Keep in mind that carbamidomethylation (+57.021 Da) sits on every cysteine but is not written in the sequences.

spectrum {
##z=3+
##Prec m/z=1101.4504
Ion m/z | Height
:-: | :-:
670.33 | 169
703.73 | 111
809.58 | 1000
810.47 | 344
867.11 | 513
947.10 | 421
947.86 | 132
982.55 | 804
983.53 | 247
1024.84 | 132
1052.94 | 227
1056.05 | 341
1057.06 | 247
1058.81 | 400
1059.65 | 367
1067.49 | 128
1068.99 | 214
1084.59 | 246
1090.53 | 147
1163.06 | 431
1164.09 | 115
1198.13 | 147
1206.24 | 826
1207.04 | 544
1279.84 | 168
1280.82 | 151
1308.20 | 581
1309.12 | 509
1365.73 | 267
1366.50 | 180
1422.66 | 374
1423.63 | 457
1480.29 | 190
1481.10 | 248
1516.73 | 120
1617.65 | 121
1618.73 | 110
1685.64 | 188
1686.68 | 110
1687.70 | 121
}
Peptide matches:
1. GASQDNDGFSVNFACDPDNENCAFHFNPR (prob. 0.90)
Modifications: only the fixed ones; Formula: C138H192N42O50S2; Backbone bonds with an ion: 13 of 28; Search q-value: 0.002; Order not fixed by the main ion series: G1-A2, S3-Q4, S10-N12, P17-F24, H25-R29
Peaks accounted for: 809.58 [y13 2+]; 1206.24 [y20 2+]; 982.55 [y16 2+]; 1308.20 [y22 2+]; 867.11 [y14 2+]; 947.10 [y15 2+]; 1058.81 [y27 3+]; 1422.66 [y24 2+]; 1056.05 [y17 2+]; 1365.73 [y23 2+]; 1480.29 [y25 2+]; 1685.64 [b16]; 670.33 [y5]; 1279.84 [y21 2+]; 1617.65 [y13]; 1618.73 [y13 isotope]; 1686.68 [b16 isotope]

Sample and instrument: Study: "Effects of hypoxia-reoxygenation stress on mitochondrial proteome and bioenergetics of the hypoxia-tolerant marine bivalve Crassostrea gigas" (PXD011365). Biological source: Magallana gigas. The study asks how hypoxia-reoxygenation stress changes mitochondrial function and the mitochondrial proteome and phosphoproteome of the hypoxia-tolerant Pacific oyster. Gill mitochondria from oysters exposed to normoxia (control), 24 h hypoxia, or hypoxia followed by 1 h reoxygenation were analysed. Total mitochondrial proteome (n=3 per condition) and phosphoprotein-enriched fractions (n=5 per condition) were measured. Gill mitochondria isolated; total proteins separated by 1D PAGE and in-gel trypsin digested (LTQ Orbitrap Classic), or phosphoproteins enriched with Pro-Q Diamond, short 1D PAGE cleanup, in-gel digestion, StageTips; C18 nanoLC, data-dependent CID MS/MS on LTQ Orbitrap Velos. The sample: material: gill mitochondria; extract: phosphoprotein-enriched mitochondrial proteins. The proteins underwent trypsin digestion. Low-resolution MS/MS; allow 0.5 m/z on fragment masses.